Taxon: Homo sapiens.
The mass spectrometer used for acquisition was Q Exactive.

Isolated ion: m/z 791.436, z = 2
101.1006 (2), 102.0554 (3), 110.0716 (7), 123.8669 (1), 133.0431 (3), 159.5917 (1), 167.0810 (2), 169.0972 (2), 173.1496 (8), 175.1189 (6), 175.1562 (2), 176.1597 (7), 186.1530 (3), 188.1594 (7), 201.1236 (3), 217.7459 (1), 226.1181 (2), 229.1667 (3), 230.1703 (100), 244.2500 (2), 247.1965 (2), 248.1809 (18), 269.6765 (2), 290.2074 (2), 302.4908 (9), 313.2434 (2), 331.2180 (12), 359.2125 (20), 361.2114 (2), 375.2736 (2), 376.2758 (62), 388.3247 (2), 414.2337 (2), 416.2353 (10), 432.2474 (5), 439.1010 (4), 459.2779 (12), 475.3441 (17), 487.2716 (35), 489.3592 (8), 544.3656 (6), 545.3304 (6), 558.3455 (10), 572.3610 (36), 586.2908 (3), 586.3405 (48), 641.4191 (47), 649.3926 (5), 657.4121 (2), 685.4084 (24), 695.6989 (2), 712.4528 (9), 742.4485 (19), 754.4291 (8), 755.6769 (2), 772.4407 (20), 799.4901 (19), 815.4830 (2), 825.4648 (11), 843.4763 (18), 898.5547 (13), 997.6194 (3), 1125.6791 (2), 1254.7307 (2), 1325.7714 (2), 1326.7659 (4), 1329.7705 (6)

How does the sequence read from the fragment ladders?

For the precursor at m/z 791.436 in charge state 2+, the neutral mass is 1580.857 Da.

b-ion ladder, read starting at the N-terminus, from a single proton (1.007):
b1 359.2125: +358.2052 = E with the terminal +229.16
b2 416.2353: +57.0228 = G
b3 487.2716: +71.0363 = A
b4 586.3405: +99.0689 = V
b5 685.4084: +99.0679 = V
b6 772.4407: +87.0323 = S
b7 843.4763: +71.0356 = A
From the final b ion to the full peptide (MH+, water subtracted): 720.38 = a gap (residues unknown)

Result: (+229.16)-EGAVVSA[720.38], incomplete where a mass is shown.

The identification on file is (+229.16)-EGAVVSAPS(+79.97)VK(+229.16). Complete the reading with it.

PS(+79.97)VK(+229.16) weighs 720.377, for the gap of 720.38.
Whole peptide: calculated 1580.858 Da, measured 1580.857.

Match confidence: firm, 99%
Marked peaks: immonium E at 102.0554, int. AP at 169.0972, whole tag at 230.1703, a1 at 331.2180, b1 at 359.2125, y1 at 376.2758, b2 at 416.2353, a3 at 459.2779, y2 at 475.3441, b3 at 487.2716, y3-98 at 544.3656, a4 at 558.3455, b4 at 586.3405, y4-98 at 641.4191, a5 at 657.4121, b5 at 685.4084, y5-98 at 712.4528, parent-98(2+) at 742.4485, b6-18 at 754.4291, b6 at 772.4407, y6-98 at 799.4901, a7 at 815.4830, b7-18 at 825.4648, b7 at 843.4763, y7-98 at 898.5547, y8-98 at 997.6194, y10-98 at 1125.6791